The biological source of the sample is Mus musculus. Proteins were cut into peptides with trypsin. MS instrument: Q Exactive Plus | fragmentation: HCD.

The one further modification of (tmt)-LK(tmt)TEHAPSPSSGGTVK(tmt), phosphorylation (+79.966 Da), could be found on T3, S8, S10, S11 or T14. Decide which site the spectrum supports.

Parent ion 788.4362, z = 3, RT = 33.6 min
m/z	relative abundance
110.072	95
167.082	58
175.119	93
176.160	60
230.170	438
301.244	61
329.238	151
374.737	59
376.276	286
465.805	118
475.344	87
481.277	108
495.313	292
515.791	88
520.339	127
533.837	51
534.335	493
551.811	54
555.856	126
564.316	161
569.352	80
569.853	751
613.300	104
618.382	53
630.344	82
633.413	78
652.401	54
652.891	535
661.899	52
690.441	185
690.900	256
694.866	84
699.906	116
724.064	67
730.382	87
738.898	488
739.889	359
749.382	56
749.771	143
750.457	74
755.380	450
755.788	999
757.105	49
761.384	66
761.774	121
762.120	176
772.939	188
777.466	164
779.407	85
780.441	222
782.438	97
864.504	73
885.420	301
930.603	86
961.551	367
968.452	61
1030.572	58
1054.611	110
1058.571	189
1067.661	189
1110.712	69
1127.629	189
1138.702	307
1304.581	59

The modification is located at S8, i.e. (tmt)-LK(tmt)TEHAPS(ph)PSSGGTVK(tmt). y8++ at 481.277, y7+ at 864.504 and y8+ at 961.551 can be matched with the modification on S8, but not with it on S10. ion(s): y8++ at 481.277, y6+ at 777.466 and y8+ at 961.551 | fits: S8 | does not fit: S11. The observation of b5++ at 534.335, b6++ at 569.853 and b6+ at 1138.702 is consistent with S8 and inconsistent with T3.

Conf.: 0.99
Explained peaks: H immonium at 110.072, tag ion at 230.170, y1+ at 376.276, b4++ at 465.805, y2+ at 475.344, y8++ at 481.277, y9-H3PO4++ at 515.791, b5++ at 534.335, y10-H3PO4++ at 564.316, b6++ at 569.853, y10++ at 613.300, b7++ at 618.382, y4+ at 633.413, b8-H3PO4++ at 652.891, y5+ at 690.441, y6+ at 777.466, p-H2O+++ at 782.438, y7+ at 864.504, b4+ at 930.603, y8+ at 961.551, y9-H3PO4+ at 1030.572, b5+ at 1067.661, y10-H3PO4+ at 1127.629, b6+ at 1138.702